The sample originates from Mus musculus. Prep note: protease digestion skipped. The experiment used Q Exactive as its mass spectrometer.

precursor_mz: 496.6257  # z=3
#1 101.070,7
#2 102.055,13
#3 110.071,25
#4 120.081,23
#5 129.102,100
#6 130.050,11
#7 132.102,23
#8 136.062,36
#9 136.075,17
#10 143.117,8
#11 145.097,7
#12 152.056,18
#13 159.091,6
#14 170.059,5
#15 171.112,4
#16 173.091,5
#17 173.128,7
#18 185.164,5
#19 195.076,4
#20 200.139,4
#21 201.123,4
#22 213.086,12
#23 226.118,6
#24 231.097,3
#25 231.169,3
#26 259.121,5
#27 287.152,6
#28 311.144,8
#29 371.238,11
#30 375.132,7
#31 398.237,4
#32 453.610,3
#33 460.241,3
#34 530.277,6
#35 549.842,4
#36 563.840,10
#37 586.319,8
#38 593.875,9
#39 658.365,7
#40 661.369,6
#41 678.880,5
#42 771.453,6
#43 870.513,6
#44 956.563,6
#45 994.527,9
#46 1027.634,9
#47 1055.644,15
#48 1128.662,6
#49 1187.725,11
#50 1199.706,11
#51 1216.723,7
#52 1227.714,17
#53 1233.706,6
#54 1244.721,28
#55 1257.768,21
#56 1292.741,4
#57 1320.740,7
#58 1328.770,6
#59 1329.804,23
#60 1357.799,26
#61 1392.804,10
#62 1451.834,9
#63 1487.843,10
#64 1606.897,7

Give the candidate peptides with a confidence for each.
[+42.0106]-STAGKVIKC[+57.0215]KAAVL, probability 99%

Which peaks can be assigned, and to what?
ion	m/z
y1	132.102
y2	231.169
y6	661.369
y11²⁺	593.875
y12	1257.768
y13³⁺	453.610
b1	130.050
b2	231.097
b6	586.319
b13²⁺	678.880
b2-H2O	213.086
a1	102.055